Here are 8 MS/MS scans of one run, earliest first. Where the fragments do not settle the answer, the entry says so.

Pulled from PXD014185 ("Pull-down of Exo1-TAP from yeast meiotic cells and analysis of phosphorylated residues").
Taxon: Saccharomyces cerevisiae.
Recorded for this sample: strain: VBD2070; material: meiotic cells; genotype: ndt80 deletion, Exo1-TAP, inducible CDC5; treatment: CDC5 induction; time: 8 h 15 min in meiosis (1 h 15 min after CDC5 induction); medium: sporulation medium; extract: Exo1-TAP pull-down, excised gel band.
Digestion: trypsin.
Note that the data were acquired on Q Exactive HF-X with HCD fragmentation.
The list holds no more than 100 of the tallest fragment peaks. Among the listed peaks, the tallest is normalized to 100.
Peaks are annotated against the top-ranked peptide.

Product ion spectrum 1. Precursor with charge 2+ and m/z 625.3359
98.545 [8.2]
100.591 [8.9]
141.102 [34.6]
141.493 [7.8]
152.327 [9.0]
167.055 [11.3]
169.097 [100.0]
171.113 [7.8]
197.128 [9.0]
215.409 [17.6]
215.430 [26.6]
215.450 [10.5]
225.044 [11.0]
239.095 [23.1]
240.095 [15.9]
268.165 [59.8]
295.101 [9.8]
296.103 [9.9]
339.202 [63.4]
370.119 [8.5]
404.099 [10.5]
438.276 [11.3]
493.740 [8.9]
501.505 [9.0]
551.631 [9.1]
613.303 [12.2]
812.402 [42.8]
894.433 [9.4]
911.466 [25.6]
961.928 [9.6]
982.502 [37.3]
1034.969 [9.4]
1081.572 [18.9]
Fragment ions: 613.303 [y5+], 812.402 [y7+ +AQ], 911.466 [y8+ +V], 982.502 [y9+ +A], 1081.572 [y10+ +V], 169.097 [b2+ +[Delta:H(2)C(2)]-AA], 268.165 [b3+ +V], 339.202 [b4+ +A], 894.433 [y8-NH3+], 141.102 [a2+], 171.113 [internal AV]
Peptide call: [Delta:H(2)C(2)]-AAVAVAQSNHQK (0.35)

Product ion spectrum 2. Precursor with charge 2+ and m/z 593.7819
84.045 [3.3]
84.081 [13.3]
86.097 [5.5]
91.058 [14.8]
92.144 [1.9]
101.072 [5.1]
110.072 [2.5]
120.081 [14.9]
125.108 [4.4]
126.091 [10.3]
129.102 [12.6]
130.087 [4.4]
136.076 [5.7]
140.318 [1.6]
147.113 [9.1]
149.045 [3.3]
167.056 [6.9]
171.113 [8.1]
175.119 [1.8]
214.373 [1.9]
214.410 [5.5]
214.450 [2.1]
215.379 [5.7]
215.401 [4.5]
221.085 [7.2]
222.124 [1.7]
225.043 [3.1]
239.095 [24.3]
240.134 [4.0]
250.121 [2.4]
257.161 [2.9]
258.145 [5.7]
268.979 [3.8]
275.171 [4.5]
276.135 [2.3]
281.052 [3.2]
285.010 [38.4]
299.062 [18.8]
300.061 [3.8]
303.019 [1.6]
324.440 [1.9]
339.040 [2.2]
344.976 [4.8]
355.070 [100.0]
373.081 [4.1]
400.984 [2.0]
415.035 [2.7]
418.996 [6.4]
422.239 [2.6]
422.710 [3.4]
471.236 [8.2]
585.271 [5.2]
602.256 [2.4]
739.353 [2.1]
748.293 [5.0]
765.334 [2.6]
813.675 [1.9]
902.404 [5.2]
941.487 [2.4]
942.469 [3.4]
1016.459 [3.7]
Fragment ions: 147.113 [y1+ +K], 275.171 [y2+ +Q], 422.239 [y3+ +F], 902.404 [y7+], 1016.459 [y8+ +N], 171.113 [b1+ +[Acetyl]-K], 602.256 [b5+], 765.334 [b6+ +Y], 129.102 [y1-H2O+], 130.087 [y1-NH3+], 258.145 [y2-NH3+], 748.293 [b6-NH3+], 257.161 [a2+], 585.271 [prec-NH3++], 84.045 [immonium Q-NH3], 84.081 [immonium K-NH3], 101.072 [immonium Q], 120.081 [immonium F], 136.076 [immonium Y]
Peptide call: [Acetyl]-KNAMDYFQK (0.70)

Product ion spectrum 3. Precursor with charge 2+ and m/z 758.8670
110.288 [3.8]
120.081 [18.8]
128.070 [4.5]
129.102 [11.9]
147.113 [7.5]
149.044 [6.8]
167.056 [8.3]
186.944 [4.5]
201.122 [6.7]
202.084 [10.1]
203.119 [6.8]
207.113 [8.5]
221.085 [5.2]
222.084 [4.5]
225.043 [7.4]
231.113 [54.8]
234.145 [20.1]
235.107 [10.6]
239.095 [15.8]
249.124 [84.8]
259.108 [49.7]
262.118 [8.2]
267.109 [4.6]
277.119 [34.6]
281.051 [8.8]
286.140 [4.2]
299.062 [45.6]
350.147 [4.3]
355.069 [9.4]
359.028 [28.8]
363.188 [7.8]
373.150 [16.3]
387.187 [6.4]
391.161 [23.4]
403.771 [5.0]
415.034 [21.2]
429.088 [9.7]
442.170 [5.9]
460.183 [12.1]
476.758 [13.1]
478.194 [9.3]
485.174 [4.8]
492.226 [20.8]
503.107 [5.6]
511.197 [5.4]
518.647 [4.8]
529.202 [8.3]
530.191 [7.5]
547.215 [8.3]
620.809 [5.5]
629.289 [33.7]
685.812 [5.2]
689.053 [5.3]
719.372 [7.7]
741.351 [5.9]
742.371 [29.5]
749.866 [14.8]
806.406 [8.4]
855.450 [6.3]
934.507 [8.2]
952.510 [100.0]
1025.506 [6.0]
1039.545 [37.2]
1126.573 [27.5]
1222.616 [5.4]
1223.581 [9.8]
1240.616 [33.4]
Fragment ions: 147.113 [y1+ +K], 234.145 [y2+ +S], 363.188 [y3+ +E], 492.226 [y4+ +E], 629.289 [y5+ +H], 742.371 [y6+ +L], 855.450 [y7+ +I], 952.510 [y8+ +P], 476.758 [y8++], 1039.545 [y9+ +S], 1126.573 [y10+ +S], 1240.616 [y11+ +N], 620.809 [y11++], 277.119 [b2+ +[Acetyl]-SF], 391.161 [b3+ +N], 478.194 [b4+ +S], 1025.506 [b9+], 685.812 [b12++ +EES], 129.102 [y1-H2O+], 934.507 [y8-H2O+], 1222.616 [y11-H2O+], 1223.581 [y11-NH3+], 259.108 [b2-H2O+], 373.150 [b3-H2O+], 460.183 [b4-H2O+], 547.215 [b5-H2O+], 249.124 [a2+], 749.866 [prec-H2O++], 202.084 [internal NS], 262.118 [internal FN], 267.109 [internal HE], 719.372 [internal PILHEE], 120.081 [immonium F]
Peptide call: [Acetyl]-SFNSSPILHEESK (0.75)

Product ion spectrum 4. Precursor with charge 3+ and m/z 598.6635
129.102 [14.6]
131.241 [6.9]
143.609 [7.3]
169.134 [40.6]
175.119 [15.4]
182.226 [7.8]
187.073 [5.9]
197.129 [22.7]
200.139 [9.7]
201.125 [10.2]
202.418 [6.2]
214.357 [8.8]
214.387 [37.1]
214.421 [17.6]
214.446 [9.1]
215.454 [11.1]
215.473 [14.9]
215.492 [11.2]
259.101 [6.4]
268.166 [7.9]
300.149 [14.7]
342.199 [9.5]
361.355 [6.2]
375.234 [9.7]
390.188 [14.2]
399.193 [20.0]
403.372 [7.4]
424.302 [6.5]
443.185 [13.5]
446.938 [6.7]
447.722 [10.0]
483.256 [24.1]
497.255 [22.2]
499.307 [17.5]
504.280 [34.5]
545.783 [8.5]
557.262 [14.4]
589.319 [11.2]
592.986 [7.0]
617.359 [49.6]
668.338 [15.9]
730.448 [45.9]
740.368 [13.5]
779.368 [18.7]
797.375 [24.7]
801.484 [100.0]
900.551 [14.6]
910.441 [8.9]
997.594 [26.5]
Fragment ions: 175.119 [y1+ +R], 375.234 [y3+ +TV], 504.280 [y4+ +E], 617.359 [y5+ +I], 730.448 [y6+ +L], 801.484 [y7+ +A], 900.551 [y8+ +V], 997.594 [y9+ +P], 499.307 [y9++], 443.185 [b3+ +[Acetyl]-DRE], 668.338 [b5+ +PK], 797.375 [b6+ +E], 399.193 [b6++], 447.722 [b7++ +P], 497.255 [b8++ +V], 589.319 [b10++ +AL], 779.368 [b6-H2O+], 390.188 [b6-H2O++], 592.986 [prec-NH3+++], 169.134 [internal PV-CO], 197.129 [internal PV], 201.125 [internal TV], 268.166 [internal PVA]
Peptide call: [Acetyl]-DREPKEPVALIETVR (0.85)

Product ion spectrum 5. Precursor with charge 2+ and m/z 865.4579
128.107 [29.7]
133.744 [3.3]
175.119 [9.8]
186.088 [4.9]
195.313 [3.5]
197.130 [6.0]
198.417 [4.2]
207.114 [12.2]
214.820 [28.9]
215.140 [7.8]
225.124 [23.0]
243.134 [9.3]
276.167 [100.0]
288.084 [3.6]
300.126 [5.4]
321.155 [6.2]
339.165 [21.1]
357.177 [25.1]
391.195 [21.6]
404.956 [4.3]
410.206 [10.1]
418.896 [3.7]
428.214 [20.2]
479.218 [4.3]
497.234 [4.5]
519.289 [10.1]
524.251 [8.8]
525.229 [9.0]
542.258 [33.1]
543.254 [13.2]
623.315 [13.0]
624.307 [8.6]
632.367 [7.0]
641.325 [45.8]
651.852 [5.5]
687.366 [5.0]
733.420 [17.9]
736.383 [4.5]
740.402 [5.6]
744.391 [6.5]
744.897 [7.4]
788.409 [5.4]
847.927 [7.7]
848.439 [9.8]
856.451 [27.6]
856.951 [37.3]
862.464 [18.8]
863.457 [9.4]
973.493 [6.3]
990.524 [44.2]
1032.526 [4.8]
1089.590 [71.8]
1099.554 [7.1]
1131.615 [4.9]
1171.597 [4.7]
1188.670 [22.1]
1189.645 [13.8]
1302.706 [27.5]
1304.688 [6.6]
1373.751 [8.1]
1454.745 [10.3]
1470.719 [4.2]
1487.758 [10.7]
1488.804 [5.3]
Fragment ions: 175.119 [y1+ +R], 276.167 [y2+ +T], 391.195 [y3+ +D], 519.289 [y4+ +K], 632.367 [y5+ +L], 733.420 [y6+ +T], 862.464 [y7+ +E], 990.524 [y8+ +Q], 1089.590 [y9+ +V], 1188.670 [y10+ +V], 1302.706 [y11+ +N], 651.852 [y11++], 1373.751 [y12+ +A], 687.366 [y12++], 744.391 [y13++ +N], 243.134 [b2+ +[Acetyl]-LS], 357.177 [b3+ +N], 428.214 [b4+ +A], 542.258 [b5+ +N], 641.325 [b6+ +V], 740.402 [b7+ +V], 1454.745 [b13+], 973.493 [y8-NH3+], 225.124 [b2-H2O+], 339.165 [b3-H2O+], 410.206 [b4-H2O+], 524.251 [b5-H2O+], 525.229 [b5-NH3+], 623.315 [b6-H2O+], 624.307 [b6-NH3+], 128.107 [a1+], 215.140 [a2+], 856.451 [prec-H2O++], 856.951 [prec-NH3++], 186.088 [internal NA], 744.897 [y13++ M+1]
Peptide call: [Acetyl]-LSNANVVQETLKDTR (0.40)

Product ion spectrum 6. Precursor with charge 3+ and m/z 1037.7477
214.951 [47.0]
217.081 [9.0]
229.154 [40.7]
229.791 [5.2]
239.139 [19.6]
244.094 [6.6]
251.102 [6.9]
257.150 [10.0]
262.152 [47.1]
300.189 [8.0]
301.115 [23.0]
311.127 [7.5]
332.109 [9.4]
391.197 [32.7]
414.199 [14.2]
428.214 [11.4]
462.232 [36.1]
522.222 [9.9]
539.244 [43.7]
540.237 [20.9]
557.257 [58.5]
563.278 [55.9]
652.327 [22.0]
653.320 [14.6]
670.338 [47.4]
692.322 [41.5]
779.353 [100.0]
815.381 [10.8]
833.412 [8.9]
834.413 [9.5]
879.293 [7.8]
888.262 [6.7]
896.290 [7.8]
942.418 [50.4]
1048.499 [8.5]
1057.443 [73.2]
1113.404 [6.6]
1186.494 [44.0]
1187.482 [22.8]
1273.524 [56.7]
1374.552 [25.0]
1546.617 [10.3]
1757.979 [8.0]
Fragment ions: 262.152 [y2+ +SR], 391.197 [y3+ +E], 462.232 [y4+ +A], 563.278 [y5+ +T], 692.322 [y6+ +E], 779.353 [y7+ +S], 942.418 [y8+ +Y], 1057.443 [y9+ +D], 1186.494 [y10+ +E], 1273.524 [y11+ +S], 1374.552 [y12+ +T], 1546.617 [y14+ +GD], 257.150 [b2+ +[Acetyl]-TI], 428.214 [b4+ +GN], 557.257 [b5+ +E], 670.338 [b6+ +I], 833.412 [b7+ +Y], 1048.499 [b9+ +NT], 239.139 [b2-H2O+], 539.244 [b5-H2O+], 540.237 [b5-NH3+], 652.327 [b6-H2O+], 653.320 [b6-NH3+], 229.154 [a2+], 217.081 [internal TD], 244.094 [internal NE], 251.102 [internal YS], 301.115 [internal GNE], 332.109 [internal TDD], 414.199 [internal IGNE], 834.413 [b7+ M+1]
Peptide call: [Acetyl]-TIGNEIYNTDDDGDGDTSEDYSETAESR (0.90)

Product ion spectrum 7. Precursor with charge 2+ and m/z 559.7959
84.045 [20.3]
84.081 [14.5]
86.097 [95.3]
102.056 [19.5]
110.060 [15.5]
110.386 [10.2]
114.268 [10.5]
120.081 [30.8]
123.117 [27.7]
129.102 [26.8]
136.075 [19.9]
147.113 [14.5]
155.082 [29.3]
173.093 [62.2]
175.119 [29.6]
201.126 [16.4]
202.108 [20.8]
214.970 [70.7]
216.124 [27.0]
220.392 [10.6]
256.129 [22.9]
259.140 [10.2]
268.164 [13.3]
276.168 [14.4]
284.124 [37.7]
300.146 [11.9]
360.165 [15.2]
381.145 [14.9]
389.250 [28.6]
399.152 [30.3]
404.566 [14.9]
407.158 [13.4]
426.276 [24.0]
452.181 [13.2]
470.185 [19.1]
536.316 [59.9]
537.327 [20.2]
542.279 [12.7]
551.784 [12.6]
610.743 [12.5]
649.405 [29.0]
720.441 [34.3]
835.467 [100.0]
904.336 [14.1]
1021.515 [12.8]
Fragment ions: 175.119 [y1+ +R], 276.168 [y2+ +T], 389.250 [y3+ +I], 536.316 [y4+ +F], 649.405 [y5+ +L], 720.441 [y6+ +A], 835.467 [y7+ +D], 284.124 [b2+ +[Delta:H(2)C(2)]-EQ], 399.152 [b3+ +D], 470.185 [b4+ +A], 259.140 [y2-NH3+], 381.145 [b3-H2O+], 452.181 [b4-H2O+], 256.129 [a2+], 84.045 [immonium E-H2O], 86.097 [immonium L/I], 102.056 [immonium E], 120.081 [immonium F]
Peptide call: [Delta:H(2)C(2)]-EQDALFITR (0.90)

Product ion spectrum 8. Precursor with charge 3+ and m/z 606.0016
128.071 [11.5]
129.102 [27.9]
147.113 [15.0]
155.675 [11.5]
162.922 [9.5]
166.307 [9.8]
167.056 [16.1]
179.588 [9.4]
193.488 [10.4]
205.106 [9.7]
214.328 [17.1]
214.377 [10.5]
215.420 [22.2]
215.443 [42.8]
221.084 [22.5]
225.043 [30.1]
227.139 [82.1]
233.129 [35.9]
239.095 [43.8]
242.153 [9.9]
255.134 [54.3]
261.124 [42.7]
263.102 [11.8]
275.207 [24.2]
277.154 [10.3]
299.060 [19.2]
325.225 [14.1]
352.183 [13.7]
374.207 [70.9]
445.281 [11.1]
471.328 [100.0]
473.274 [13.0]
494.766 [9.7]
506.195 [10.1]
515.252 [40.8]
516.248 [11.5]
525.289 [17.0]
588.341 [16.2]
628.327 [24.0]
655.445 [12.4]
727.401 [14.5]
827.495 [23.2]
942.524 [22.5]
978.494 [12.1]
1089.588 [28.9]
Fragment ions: 147.113 [y1+ +K], 275.207 [y2+ +K], 471.328 [y4+ +PV], 655.445 [y6+ +AI], 827.495 [y8+ +GD], 942.524 [y9+ +D], 1089.588 [y10+ +F], 255.134 [b2+ +[Delta:H(2)C(2)]-VE], 352.183 [b3+ +P], 515.252 [b4+ +Y], 628.327 [b5+ +L], 727.401 [b6+ +V], 129.102 [y1-H2O+], 227.139 [a2+], 233.129 [internal PY-CO], 261.124 [internal PY], 263.102 [internal FD], 277.154 [internal YL], 325.225 [internal PVK], 374.207 [internal PYL], 473.274 [internal PYLV]
Peptide call: [Delta:H(2)C(2)]-VEPYLVFDGDAIPVKK (0.90)